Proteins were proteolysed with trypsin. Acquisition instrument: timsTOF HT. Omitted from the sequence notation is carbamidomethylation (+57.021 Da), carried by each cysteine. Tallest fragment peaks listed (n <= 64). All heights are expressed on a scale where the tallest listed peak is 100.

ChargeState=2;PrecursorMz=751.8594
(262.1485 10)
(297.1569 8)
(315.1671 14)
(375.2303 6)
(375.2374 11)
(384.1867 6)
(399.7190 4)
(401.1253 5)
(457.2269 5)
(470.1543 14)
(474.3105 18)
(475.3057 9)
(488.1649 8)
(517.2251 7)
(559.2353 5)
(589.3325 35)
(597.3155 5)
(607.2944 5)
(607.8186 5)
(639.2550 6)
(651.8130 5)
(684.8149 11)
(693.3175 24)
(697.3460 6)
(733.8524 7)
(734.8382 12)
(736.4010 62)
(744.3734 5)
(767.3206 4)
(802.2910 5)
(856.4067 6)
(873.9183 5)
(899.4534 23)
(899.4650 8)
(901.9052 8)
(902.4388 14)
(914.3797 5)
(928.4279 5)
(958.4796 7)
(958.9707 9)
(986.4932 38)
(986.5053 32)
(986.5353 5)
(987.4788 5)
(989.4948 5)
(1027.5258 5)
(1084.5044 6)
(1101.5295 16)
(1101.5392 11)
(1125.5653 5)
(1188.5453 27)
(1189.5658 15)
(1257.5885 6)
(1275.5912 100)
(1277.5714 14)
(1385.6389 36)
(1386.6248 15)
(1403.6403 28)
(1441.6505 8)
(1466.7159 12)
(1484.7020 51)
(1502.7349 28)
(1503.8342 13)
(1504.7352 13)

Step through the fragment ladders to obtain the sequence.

Precursor record: m/z 751.8594 | charge 2+ | neutral mass 1501.704 Da.

From the C-terminus, the y series, with water plus one proton (19.018) as its origin:
y2 262.1485: +243.1307 = a gap that fits D + K, or R + S (order open)
y3 375.2374: +113.0889 = L/I
y4 474.3105: +99.0731 = V
y5 589.3325: +115.0220 = D
y6 736.4010: +147.0685 = F
y7 899.4650: +163.0640 = Y
y8 986.4932: +87.0282 = S
y9 1101.5295: +115.0363 = D
y10 1188.5453: +87.0158 = S
y11 1275.5912: +87.0459 = S
y12 1403.6403: +128.0491 = Q
Gap from the last y ion to MH+: 99.07 = V

Series: b; read from: N-terminus; start: a proton (1.007):
b? 315.1671: +314.1598 = a gap that fits K + W (order open)
b? 517.2251: +202.0580 = a gap that fits A + M, or D + S (order open)
b? 767.3206: +250.0955 = a gap that fits S + Y (order open)
b? 914.3797: +147.0591 = F

From these steps alone: VQSSDSYFDVL[243.1307 Da]. I and L are not distinguished.

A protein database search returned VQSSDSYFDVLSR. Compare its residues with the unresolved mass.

243.1307 Da is SR, whose residues add up to 243.133.
Whole peptide: calculated 1501.705 Da, measured 1501.704.

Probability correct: 99%
Fragment ions: 262.1485 [y2] | 297.1569 [b3-H2O] | 315.1671 [b3] | 375.2374 [y3] | 384.1867 [b4-H2O] | 474.3105 [y4] | 517.2251 [b5] | 589.3325 [y5] | 693.3175 [y12-H2O^2] | 736.4010 [y6] | 767.3206 [b7] | 899.4650 [y7] | 914.3797 [b8] | 986.4932 [y8] | 1084.5044 [y9-NH3] | 1101.5295 [y9] | 1188.5453 [y10] | 1257.5885 [y11-H2O] | 1275.5912 [y11] | 1385.6389 [y12-H2O] | 1386.6248 [y12-NH3] | 1403.6403 [y12]